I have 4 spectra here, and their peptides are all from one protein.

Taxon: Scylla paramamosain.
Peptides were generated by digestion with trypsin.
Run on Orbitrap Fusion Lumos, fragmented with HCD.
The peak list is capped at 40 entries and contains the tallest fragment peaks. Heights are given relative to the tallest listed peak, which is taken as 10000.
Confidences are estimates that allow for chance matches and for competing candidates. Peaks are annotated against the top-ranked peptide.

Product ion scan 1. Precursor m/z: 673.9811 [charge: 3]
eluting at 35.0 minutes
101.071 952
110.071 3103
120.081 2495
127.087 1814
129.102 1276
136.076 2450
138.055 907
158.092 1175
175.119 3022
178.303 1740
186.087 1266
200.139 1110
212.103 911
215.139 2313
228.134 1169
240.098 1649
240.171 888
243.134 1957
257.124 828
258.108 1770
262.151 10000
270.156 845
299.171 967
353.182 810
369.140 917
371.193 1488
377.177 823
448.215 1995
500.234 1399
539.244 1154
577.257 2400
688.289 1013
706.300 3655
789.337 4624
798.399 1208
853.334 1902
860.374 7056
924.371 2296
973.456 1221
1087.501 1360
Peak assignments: 175.119 (y1); 262.151 (y2); 377.177 (y3); 448.215 (y4); 577.257 (y5); 706.300 (y6); 853.334 (y7); 924.371 (y8); 243.134 (b2); 371.193 (b3); 500.234 (b4); 798.399 (b7); 158.092 (y1-NH3); 688.289 (y6-H2O); 789.337 (y7-CH4SO); 860.374 (y8-CH4SO); 973.456 (y9-CH4SO); 1087.501 (y10-CH4SO); 353.182 (b3-H2O); 215.139 (a2); 186.087 (int NA); 200.139 (int LN-CO); 228.134 (int LN); 240.098 (int EQ-H2O); 257.124 (int NAA); 258.108 (int EQ); 299.171 (int LNA); 101.071 (imm Q)
Call: LEQELNAANIAM[Oxidation]EEADSR (99%)

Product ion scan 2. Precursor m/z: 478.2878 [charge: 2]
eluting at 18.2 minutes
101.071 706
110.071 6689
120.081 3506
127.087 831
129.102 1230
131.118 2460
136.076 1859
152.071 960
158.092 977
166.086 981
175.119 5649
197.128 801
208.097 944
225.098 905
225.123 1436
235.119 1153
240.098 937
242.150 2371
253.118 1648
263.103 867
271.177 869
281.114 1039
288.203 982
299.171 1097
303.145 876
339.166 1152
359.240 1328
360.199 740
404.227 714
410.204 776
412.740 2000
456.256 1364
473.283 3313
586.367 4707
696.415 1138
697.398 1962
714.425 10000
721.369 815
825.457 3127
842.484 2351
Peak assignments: 175.119 (y1); 288.203 (y2); 359.240 (y3); 473.283 (y4); 586.367 (y5); 714.425 (y6); 842.484 (y7); 242.150 (b2); 158.092 (y1-NH3); 271.177 (y2-NH3); 456.256 (y4-NH3); 697.398 (y6-NH3); 825.457 (y7-NH3); 225.123 (b2-NH3); 299.171 (int LNA); 101.071 (imm Q)
Call: IQQLNAIR (99%)

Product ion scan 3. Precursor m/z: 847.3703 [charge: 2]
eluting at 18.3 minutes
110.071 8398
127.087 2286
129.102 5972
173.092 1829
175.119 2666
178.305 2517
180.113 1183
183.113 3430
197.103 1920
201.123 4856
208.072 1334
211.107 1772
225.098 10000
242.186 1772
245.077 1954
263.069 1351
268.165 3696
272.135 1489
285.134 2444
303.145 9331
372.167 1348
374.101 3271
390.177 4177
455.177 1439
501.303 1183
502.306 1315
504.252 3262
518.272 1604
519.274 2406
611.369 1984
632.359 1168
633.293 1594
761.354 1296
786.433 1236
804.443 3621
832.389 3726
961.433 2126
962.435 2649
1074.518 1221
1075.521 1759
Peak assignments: 175.119 (y1); 504.252 (y4); 633.293 (y5); 761.354 (y6); 832.389 (y7); 961.433 (y8); 1074.518 (y9); 272.135 (y2-NH3); 211.107 (b2-H2O); 455.177 (b4-H2O); 201.123 (a2)
Call: EVEDM[Oxidation]LEAQESQNR (99%)

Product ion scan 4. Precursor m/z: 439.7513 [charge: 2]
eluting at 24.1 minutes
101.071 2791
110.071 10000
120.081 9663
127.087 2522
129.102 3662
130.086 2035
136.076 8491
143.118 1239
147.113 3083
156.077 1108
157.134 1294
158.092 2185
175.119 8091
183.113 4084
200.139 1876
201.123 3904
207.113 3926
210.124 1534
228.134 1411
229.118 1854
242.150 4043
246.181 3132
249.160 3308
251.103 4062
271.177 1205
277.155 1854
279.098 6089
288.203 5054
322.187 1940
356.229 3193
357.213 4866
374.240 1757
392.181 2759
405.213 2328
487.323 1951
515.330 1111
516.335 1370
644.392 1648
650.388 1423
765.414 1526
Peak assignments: 147.113 (y1); 246.181 (y2); 374.240 (y3); 487.323 (y4); 650.388 (y5); 765.414 (y6); 229.118 (b2); 392.181 (b3); 129.102 (y1-H2O); 130.086 (y1-NH3); 356.229 (y3-H2O); 357.213 (y3-NH3); 201.123 (a2); 405.213 (int YIQ); 101.071 (imm Q); 136.076 (imm Y)
Call: LDYIQVK (99%)

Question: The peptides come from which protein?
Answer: Myosin motor domain-containing protein (O3P69_018921, A0AAW0SHC1).